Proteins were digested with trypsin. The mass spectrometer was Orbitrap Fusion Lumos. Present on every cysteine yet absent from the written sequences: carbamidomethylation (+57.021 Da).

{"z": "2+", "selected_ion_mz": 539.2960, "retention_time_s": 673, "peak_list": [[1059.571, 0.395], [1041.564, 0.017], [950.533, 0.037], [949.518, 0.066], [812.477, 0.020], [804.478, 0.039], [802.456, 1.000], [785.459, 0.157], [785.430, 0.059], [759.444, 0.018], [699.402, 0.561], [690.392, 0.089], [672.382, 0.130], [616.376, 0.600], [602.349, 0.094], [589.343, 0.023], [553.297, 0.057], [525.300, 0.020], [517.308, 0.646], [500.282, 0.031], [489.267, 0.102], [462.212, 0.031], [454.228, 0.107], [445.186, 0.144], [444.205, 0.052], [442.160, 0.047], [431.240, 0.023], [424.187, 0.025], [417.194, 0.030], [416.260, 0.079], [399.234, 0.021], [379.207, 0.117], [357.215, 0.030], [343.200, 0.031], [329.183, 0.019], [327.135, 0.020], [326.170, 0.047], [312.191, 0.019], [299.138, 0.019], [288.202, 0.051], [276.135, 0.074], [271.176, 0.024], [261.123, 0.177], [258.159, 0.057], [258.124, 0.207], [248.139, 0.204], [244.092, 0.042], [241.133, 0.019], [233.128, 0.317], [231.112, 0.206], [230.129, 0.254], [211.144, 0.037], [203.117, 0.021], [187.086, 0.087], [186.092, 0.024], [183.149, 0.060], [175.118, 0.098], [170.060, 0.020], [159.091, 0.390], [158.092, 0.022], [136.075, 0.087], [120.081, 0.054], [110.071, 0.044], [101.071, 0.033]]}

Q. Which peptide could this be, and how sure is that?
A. QFWVTQLR
How sure: high

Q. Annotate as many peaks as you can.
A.
a1: 101.071
immonium F: 120.081
y1-NH3: 158.092
immonium W: 159.091
y1: 175.118
a2: 248.139
b2-H2O: 258.124
y2-NH3: 271.176
b2: 276.135
y2: 288.202
int(VTQ): 329.183
y3-NH3: 399.234
y3: 416.260
b3-H2O: 444.205
b3-NH3: 445.186
b3: 462.212
y4-NH3: 500.282
y4: 517.308
y5: 616.376
y6-NH3: 785.430
y6: 802.456
y7: 949.518
Another precursor seems to contribute: LQHPLTILPIDQVK, charge 3, m/z 538.99; its peaks: b3 379.207, y4 489.267, b5 589.343, y5 602.349, b6 690.392, y6 699.402